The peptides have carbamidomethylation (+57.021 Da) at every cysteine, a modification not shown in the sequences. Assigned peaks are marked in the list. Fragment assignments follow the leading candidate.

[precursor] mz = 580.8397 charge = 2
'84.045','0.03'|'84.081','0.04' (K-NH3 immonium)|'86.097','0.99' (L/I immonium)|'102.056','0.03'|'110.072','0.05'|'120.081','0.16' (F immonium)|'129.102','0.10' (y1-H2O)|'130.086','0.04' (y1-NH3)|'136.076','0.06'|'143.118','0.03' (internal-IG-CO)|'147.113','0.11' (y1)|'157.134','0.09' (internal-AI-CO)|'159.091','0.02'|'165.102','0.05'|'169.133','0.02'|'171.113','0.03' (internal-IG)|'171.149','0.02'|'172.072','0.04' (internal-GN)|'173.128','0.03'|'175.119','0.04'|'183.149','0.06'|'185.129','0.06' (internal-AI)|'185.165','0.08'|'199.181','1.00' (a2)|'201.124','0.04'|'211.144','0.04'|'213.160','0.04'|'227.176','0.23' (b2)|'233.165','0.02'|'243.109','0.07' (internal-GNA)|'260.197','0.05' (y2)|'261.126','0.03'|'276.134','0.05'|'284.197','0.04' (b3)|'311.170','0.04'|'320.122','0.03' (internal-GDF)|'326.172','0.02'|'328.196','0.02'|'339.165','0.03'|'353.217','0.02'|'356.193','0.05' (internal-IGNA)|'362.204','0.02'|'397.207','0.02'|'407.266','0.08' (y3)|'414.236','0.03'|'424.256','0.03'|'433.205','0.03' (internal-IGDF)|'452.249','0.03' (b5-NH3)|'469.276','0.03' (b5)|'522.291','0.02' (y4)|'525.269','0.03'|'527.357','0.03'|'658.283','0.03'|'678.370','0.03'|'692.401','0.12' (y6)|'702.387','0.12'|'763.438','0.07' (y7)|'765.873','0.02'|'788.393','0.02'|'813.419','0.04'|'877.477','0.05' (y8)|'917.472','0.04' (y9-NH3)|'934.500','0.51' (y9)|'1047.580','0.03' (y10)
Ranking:
  LIGNAIGDFIK: 99%
Modifications: none; Elemental formula: C54H89N13O15; Theoretical neutral mass: 1159.6601 Da; Bonds covered: 9 of 10; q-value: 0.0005

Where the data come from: Sample from Psylliodes chrysocephalus. Sample conditions: material: whole body, adult females (pool of 4). Enzyme used for proteolysis: trypsin. The mass spectrometer used was Q Exactive, with HCD as the fragmentation method.